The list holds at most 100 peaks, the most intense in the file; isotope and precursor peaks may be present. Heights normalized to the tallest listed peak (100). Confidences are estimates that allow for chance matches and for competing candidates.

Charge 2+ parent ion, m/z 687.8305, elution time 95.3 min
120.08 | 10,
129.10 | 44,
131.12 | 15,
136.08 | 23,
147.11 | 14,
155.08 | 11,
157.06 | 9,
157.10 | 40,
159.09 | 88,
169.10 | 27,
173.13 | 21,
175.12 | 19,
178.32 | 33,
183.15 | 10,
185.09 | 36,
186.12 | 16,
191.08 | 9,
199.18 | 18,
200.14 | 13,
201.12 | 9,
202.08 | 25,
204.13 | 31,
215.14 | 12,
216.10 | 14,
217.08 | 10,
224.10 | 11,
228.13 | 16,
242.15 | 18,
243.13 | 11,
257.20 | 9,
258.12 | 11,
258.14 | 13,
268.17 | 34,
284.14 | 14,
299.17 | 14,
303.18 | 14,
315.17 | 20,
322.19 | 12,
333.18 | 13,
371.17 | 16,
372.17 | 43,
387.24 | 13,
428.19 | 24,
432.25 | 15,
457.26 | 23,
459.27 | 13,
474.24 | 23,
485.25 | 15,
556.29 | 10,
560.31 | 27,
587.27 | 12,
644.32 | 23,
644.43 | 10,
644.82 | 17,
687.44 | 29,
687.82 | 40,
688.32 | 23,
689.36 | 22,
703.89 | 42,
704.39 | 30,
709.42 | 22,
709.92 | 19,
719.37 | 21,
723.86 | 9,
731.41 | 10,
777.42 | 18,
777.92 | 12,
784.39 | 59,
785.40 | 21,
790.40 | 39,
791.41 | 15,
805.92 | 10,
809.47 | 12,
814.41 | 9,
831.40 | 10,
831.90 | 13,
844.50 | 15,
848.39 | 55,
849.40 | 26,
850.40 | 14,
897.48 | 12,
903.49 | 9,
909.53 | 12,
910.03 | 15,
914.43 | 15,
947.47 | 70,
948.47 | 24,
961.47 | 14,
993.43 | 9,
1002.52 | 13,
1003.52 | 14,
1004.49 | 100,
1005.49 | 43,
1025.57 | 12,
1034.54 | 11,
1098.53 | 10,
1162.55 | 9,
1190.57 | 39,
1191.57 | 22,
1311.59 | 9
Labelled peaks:
  129.10 y1-H2O
  147.11 y1
  157.10 a2
  159.09 imm. W
  185.09 b2
  186.12 y2-H2O
  204.13 y2
  315.17 y3-H2O
  333.18 y3
  371.17 b3
  428.19 b4
  432.25 y4
  474.24 y9²⁺
  587.27 y11-NH3²⁺
  644.32 y12²⁺
  644.82 y12²⁺+i
  719.37 y7
  947.47 y9
  948.47 y9+i
  1004.49 y10
  1005.49 y10+i
  1190.57 y11
  1191.57 y11+i
Candidates, best first:
1. SPWGPMGMVVEGK (prob. 99%)
Precursor mass error: -0.5 ppm | Explained intensity: 36% | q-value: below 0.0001 | Observed mass: 1373.646 Da | Residues whose order the peaks leave open: P5-M6, G7-V9

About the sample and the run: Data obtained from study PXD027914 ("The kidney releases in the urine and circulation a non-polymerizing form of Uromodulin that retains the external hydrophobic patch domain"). Experimental condition: organism: Homo sapiens; method: Orbitrap Fusion Lumos, trypsin digest, EThcD. The protease here was trypsin. How were the ions fragmented? By HCD.